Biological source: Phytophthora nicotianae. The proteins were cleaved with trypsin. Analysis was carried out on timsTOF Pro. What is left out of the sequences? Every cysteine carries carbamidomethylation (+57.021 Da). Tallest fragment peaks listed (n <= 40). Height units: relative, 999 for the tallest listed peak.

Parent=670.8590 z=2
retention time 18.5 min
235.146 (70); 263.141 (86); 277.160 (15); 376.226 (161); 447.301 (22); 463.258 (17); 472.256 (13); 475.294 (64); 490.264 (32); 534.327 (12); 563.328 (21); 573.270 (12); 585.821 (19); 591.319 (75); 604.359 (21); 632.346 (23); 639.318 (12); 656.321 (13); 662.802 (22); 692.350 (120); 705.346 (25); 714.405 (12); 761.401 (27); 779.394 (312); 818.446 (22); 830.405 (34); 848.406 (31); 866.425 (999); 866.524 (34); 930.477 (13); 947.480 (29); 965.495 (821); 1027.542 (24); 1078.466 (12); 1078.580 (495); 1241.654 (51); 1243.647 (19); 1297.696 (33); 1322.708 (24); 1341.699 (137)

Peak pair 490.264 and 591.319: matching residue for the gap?
The spacing of 101.055 matches threonine (T), whose residue mass is 101.048.

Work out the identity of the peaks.
490.264	y4
591.319	y5 +T
779.394	y7 +ST
866.425	y8 +S
965.495	y9 +V
1078.580	y10 +I
1241.654	y11 +Y
263.141	b2 +VY
376.226	b3 +I
475.294	b4 +V
472.256	y4-18
947.480	y9-18
235.146	a2
447.301	a4
463.258	int(YIVS)

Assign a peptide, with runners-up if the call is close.
VYIVSSTTTVDR
How sure: 99%
Close rivals: -